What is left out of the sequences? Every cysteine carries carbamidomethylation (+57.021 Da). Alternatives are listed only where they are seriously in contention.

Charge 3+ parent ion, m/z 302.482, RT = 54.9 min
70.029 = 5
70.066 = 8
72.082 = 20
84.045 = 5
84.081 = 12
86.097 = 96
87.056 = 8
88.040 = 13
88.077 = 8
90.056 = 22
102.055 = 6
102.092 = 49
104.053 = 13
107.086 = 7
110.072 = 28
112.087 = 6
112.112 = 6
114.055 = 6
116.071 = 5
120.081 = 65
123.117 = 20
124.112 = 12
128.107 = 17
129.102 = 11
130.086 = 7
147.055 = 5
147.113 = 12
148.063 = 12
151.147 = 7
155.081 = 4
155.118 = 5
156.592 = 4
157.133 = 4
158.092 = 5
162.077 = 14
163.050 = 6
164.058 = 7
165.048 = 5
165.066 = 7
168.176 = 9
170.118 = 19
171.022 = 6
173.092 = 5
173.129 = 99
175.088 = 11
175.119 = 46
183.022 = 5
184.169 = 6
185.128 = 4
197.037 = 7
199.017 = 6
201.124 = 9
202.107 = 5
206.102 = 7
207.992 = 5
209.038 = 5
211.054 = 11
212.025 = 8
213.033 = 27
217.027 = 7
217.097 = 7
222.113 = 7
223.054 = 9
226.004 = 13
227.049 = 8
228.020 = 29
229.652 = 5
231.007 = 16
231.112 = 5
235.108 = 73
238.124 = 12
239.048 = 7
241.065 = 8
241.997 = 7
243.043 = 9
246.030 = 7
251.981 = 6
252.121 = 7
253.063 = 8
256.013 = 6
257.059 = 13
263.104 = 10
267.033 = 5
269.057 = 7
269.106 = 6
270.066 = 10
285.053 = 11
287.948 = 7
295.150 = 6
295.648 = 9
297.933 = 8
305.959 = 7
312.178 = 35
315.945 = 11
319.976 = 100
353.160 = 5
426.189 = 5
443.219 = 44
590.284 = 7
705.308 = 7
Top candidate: SIDFMHR
Confidence: firm
Elemental formula: C39H60N12O11S
Calculated monoisotopic mass: 904.4225 Da
Matched intensity: 36%
Bond coverage: 5 of 6
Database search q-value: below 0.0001
Measured neutral mass: 904.424 Da
Stretches of unproven order: S1-I2
Ions assigned:
imm L/I	86.10
imm D	88.04
imm M	104.05
imm H	110.07
imm R-NH3	112.09
imm F	120.08
y(2)++	156.59
y(1)-NH3	158.09
a(2)	173.13
y(1)	175.12
b(2)	201.12
y(3)++	222.11
y(2)-NH3	295.15
y(4)++	295.65
y(2)	312.18
y(5)++	353.16
y(3)-NH3	426.19
y(3)	443.22
y(4)	590.28
y(5)	705.31

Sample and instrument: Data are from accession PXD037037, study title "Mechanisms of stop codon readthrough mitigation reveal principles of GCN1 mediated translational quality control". The study covers Caenorhabditis elegans and Homo sapiens. Digestion protease: trypsin. Fragmentation: HCD; instrument: Q Exactive HF.